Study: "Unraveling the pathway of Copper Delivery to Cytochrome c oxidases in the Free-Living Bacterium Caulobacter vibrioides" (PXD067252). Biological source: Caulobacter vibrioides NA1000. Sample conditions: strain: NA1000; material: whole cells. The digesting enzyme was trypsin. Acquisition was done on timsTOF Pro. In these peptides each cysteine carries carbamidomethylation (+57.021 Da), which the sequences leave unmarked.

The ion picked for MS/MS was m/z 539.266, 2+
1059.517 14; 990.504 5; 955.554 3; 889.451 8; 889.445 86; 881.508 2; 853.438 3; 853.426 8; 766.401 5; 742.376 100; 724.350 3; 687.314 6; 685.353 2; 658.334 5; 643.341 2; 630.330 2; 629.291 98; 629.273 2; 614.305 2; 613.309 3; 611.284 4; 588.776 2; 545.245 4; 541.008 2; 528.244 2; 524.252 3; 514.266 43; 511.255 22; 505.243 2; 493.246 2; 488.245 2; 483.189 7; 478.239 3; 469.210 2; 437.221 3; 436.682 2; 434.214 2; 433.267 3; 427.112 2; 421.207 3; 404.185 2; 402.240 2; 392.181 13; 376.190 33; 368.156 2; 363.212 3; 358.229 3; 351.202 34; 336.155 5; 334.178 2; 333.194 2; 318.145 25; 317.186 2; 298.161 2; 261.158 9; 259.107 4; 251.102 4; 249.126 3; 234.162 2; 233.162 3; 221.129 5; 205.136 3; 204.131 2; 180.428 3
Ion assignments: 742.376 is y6 | 629.291 is y5 | 889.445 is y7 | 514.266 is y4 | 351.202 is y3 | 318.145 is b3-H2O | 392.181 is internal LDY | 261.158 is internal FL | 483.189 is internal DYFG | 336.155 is b3 | 611.284 is y5-H2O | 249.126 is y4-NH3²⁺ | 333.194 is y3-H2O | 334.178 is y3-NH3
Plausible peptides:
  STFLDYFGK (high)
Molecular formula: C52H72N10O15; Theoretical neutral mass: 1076.5179 Da; Backbone bonds with an ion: 5 of 8; Protein: Alanine--tRNA ligase (alaS, Q9A5C1); Measured neutral mass: 1076.517 Da; Residues whose order the peaks leave open: S1-T2, F7-K9